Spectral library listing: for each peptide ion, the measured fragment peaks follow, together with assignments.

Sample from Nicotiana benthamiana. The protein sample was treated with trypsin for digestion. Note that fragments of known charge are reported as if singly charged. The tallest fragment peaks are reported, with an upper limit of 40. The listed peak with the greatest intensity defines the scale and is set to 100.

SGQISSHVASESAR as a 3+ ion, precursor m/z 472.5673
(620.300 | 100) y6
(719.368 | 51) y7
(1030.491 | 49) y10
(101.071 | 48) Imm-Q
(145.061 | 42) b2
(832.372 | 38)
(856.427 | 37) y8
(549.263 | 35) y5
(1143.575 | 34) y11
(273.119 | 27) b3
(117.066 | 23) a2
(110.072 | 22) Imm-H
(1254.608 | 21) y12-NH3
(943.460 | 19) y9
(197.128 | 19)
(312.130 | 17) internal-SSH
(162.087 | 14)
(186.087 | 14) internal-GQ
(735.320 | 14)
(333.188 | 11) y3
(411.198 | 11) internal-SSHV
(175.119 | 10) y1
(1328.655 | 9) y13
(244.166 | 9)
(703.326 | 9)
(225.098 | 9) internal-SH
(1253.622 | 8) y12-H2O
(215.139 | 7)
(425.214 | 7) b9-H2O^2
(129.102 | 7)
(129.066 | 7)
(524.282 | 7)
(1311.630 | 6) y13-NH3
(462.230 | 6) y4
(214.155 | 5)
(294.120 | 5) internal-SSH-H2O
(120.081 | 5)
(1012.480 | 5) y10-H2O
(536.245 | 5)
(213.661 | 5)
ID confidence: 99%

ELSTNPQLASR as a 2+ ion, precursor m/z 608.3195
(671.383 | 100) y6
(973.506 | 42) y9
(215.139 | 36) a2
(785.426 | 24) y7
(308.124 | 19)
(886.473 | 16) y8
(136.076 | 14)
(333.188 | 11) y3
(312.155 | 11) b3-H2O
(243.134 | 10) b2
(197.128 | 10)
(446.273 | 9) y4
(377.182 | 8)
(175.119 | 8) y1
(225.123 | 7) b2-H2O
(395.192 | 7)
(262.151 | 7) y2
(200.103 | 6)
(216.098 | 6) internal-TN
(171.076 | 5) internal-ST-H2O
(110.072 | 5)
(879.423 | 5)
(129.102 | 5)
(776.426 | 5)
(751.365 | 4)
(509.237 | 4)
(574.331 | 4) y5
(226.119 | 4) internal-PQ
(147.113 | 4)
(862.398 | 4)
(153.066 | 4)
(303.129 | 4) internal-STN
(101.071 | 3) Imm-Q
(143.081 | 3)
(175.087 | 3)
(285.119 | 3) internal-STN-H2O
(1017.568 | 3)
(102.055 | 3) a1
(294.144 | 3)
(189.087 | 3) internal-ST
ID confidence: 99%

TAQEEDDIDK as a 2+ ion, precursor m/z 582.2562
(145.097 | 100) a2
(863.364 | 55) y7
(173.092 | 54) b2
(973.412 | 54) y8-H2O
(101.071 | 52) Imm-Q
(129.102 | 41) y1-H2O
(974.396 | 41) y8-NH3
(734.321 | 33) y6
(147.113 | 33) y1
(262.140 | 32) y2
(290.146 | 32)
(991.422 | 29) y8
(605.278 | 28) y5
(175.119 | 26)
(375.224 | 19) y3
(241.082 | 17)
(130.086 | 17) y1-NH3
(490.251 | 16) y4
(110.072 | 13)
(213.490 | 13)
(1162.586 | 11)
(845.353 | 11) y7-H2O
(213.506 | 11)
(360.052 | 11)
(136.076 | 10)
(760.359 | 10)
(223.108 | 10)
(159.100 | 9)
(200.103 | 9) internal-AQ
(1062.461 | 8) y9
(213.500 | 8)
(914.396 | 8)
(213.087 | 8)
(213.511 | 8)
(102.055 | 8) Imm-E
(129.066 | 8)
(338.182 | 7)
(301.150 | 7) b3
(1162.636 | 7)
(405.173 | 7)
ID confidence: 99%